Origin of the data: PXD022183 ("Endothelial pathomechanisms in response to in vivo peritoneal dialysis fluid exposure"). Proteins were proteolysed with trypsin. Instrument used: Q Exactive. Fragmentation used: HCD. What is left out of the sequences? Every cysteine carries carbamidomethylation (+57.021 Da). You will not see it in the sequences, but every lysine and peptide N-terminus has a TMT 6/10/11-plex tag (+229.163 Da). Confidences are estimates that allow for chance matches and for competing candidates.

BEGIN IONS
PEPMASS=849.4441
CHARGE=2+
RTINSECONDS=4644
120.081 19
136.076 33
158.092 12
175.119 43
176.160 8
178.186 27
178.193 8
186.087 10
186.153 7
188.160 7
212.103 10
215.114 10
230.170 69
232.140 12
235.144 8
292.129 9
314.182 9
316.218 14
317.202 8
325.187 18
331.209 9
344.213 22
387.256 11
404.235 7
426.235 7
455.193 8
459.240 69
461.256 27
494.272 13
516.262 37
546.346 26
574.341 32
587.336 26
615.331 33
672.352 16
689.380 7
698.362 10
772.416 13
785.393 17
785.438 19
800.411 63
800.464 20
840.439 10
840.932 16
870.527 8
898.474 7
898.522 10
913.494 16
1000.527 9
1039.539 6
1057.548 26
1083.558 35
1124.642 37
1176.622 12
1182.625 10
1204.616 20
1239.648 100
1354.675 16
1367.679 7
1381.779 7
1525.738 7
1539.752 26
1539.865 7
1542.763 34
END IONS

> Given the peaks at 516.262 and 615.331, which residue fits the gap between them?
It works out to 99.069, which fits valine (V) (residue mass 99.068).

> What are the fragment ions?
y1 +R at 175.119, y2 +G at 232.140, y3 +V at 331.209, y4 +Y at 494.272, y6 +GF at 698.362, y7 +S at 785.393, y8 +I at 898.474, y10 +GQ at 1083.558, y11 +V at 1182.625, y12 +G at 1239.648, y13 +D at 1354.675, b1 +N at 344.213, b2 +D at 459.240, b3 +G at 516.262, b4 +V at 615.331, b5 +G at 672.352, b6 +Q at 800.411, b7 +I at 913.494, b8 +S at 1000.527, b9 +G at 1057.548, b10 +F at 1204.616, b11 +Y at 1367.679, y1-NH3 at 158.092, y2-NH3 at 215.114, y3-NH3 at 314.182, b9-H2O at 1039.539, a1 at 316.218, a4 at 587.336, a6 at 772.416, a10 at 1176.622, parent-H2O²⁺ at 840.439, parent-NH3²⁺ at 840.932, int(GQ) at 186.087, int(SGF) at 292.129, int(SGFY) at 455.193, imm(F) at 120.081, imm(Y) at 136.076, tag ion at 230.170

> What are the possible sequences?
NDGVGQISGFYVGR (99%)
Further peaks fit a co-eluting peptide: SSGLPNIPVQTISR [z=2] - b2 at 404.235, b3 at 461.256, b4 at 574.341, b6 at 785.438, y7 at 800.464, b7 at 898.522, y10 at 1124.642, y13 at 1381.779